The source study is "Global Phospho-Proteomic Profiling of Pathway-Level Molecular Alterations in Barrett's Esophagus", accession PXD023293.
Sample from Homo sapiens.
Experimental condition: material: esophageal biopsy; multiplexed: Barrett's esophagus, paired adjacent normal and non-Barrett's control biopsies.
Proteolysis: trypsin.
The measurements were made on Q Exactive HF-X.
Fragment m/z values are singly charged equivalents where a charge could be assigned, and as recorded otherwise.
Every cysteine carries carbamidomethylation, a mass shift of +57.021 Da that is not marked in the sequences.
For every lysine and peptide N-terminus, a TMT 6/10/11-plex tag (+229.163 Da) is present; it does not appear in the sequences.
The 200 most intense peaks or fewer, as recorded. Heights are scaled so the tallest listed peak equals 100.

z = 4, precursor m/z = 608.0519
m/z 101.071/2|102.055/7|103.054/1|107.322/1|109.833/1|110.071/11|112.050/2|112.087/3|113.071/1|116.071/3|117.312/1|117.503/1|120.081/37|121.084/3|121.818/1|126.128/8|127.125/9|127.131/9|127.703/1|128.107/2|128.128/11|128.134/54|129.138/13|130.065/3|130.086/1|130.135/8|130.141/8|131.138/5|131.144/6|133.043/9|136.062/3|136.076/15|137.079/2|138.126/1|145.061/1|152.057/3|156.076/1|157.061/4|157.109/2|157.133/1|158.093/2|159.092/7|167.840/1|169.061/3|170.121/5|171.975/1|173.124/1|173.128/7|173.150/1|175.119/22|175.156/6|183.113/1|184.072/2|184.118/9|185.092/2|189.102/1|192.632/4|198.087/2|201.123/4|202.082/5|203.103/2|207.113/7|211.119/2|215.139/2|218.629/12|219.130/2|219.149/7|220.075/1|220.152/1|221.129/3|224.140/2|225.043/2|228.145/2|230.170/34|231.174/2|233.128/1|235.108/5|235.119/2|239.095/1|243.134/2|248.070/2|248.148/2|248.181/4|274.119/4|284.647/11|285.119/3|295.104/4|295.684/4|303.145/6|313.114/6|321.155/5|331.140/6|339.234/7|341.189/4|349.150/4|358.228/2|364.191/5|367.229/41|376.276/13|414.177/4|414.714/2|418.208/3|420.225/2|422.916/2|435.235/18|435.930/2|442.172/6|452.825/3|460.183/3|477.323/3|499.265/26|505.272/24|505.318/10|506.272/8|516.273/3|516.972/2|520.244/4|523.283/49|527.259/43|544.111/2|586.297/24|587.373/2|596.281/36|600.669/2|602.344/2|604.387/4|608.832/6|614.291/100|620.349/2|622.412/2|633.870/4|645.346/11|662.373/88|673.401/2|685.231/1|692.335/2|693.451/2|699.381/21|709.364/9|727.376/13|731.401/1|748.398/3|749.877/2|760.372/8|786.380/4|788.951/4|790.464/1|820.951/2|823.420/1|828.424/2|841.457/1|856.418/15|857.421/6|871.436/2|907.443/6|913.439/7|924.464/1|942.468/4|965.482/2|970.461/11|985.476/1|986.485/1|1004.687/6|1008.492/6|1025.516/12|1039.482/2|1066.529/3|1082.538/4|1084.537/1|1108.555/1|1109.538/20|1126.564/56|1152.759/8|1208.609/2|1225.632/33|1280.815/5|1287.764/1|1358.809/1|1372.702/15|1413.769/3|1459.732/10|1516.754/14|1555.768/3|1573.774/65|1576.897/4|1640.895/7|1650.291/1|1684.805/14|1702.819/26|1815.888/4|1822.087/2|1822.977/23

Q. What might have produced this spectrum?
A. HCSLEGGSFVTTFDARPYR
Estimated confidence: firm
Other candidates: -

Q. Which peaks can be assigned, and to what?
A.
102.055  immonium E
110.071  immonium H
112.087  immonium R-NH3
120.081  immonium F
121.084  immonium F M+1
126.128  tag reporter
127.125  tag reporter
127.131  tag reporter
128.128  tag reporter
128.134  tag reporter
129.138  tag reporter
130.135  tag reporter
130.141  tag reporter
131.138  tag reporter
131.144  tag reporter
133.043  immonium C(cam)
136.076  immonium Y
137.079  immonium Y M+1
145.061  int GS
157.109  y1-H2O
158.093  y1-NH3
173.128  int SL-CO
175.119  y1
183.113  int SL-H2O
184.072  int GGS-H2O
184.118  b1(2+)
185.092  int TT-H2O
201.123  int SL
202.082  int GGS
203.103  int TT
207.113  int SF-CO
215.139  int LE-CO
220.075  int CS-CO
228.145  int AR
230.170  tag ion
231.174  tag ion M+1
235.108  int SF
243.134  int LE
248.070  int CS
321.155  y2-NH3
339.234  a1
349.150  int GGSF
364.191  b4(2+)
367.229  b1
418.208  y3-NH3
435.235  y3
499.265  a2
520.244  b8-H2O(2+)
527.259  b2
586.297  a3
596.281  b3-H2O
614.291  b3
645.346  y5-NH3
662.373  y5
699.381  a4
709.364  b4-H2O
727.376  b4
749.877  y13-H2O(2+)
760.372  y6-NH3
828.424  a5
856.418  b5
857.421  b5 M+1
907.443  y7-NH3
913.439  b6
924.464  y7
942.468  a7
970.461  b7
1008.492  y8-NH3
1025.516  y8
1039.482  b8-H2O
1108.555  y9-H2O
1109.538  y9-NH3
1126.564  y9
1208.609  y10-NH3
1225.632  y10
1372.702  y11
1459.732  y12
1516.754  y13
1555.768  y14-H2O
1573.774  y14
1684.805  y15-H2O
1702.819  y15
1815.888  y16

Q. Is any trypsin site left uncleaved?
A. It has none.

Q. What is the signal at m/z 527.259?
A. The peak at m/z 527.259 is assigned to b2, which represents the first 2 residues (HC), charge 1+.

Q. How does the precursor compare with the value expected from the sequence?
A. The calculated m/z equals 608.0522; accordingly, the error equals -0.5 ppm.

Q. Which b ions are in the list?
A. b1, b2, b3, b4, b5, b6 and b7.